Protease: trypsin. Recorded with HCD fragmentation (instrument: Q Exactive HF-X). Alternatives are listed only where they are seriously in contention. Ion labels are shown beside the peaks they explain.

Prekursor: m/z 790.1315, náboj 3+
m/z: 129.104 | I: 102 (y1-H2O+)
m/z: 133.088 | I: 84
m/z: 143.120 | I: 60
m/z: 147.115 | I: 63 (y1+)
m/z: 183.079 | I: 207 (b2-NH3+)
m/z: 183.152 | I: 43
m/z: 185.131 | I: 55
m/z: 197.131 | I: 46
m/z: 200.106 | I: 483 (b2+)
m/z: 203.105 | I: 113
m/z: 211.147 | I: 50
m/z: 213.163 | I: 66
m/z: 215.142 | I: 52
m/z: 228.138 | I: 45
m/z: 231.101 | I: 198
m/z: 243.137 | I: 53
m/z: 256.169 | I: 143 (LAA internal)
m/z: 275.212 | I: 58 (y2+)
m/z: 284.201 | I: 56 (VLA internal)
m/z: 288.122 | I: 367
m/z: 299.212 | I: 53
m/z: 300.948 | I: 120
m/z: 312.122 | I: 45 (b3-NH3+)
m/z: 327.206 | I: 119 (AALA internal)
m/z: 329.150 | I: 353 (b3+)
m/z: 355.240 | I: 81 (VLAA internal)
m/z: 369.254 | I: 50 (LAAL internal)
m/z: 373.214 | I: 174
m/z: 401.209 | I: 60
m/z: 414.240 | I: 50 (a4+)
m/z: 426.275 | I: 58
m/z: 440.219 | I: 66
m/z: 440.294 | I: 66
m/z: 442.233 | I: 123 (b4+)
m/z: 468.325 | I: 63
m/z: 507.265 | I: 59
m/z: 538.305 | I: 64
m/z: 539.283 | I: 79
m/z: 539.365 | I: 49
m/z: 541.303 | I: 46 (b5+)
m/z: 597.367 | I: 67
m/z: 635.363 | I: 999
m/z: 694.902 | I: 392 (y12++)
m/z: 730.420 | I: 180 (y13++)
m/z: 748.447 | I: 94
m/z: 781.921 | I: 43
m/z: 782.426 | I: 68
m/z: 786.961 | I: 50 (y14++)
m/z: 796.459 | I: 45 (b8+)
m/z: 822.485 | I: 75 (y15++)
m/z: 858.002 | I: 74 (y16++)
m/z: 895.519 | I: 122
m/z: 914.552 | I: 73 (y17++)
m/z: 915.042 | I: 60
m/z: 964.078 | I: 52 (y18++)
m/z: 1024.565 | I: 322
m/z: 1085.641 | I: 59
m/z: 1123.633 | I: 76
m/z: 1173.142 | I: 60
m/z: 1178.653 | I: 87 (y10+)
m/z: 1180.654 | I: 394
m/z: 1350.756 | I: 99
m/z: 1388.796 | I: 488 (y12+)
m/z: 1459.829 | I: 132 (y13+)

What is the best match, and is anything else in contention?
AQEIVLAALAPLGQDYLDIVKK (confidence 0.99)
Probable co-eluting peptide: TEGIGVEFIPPFFK [z=2] - b2+ at 231.101, b3+ at 288.122, b4+ at 401.209, y4+ at 538.305, y5+ at 635.363, y6+ at 748.447, y7+ at 895.519, y8+ at 1024.565, y9+ at 1123.633, y10+ at 1180.654, y12+ at 1350.756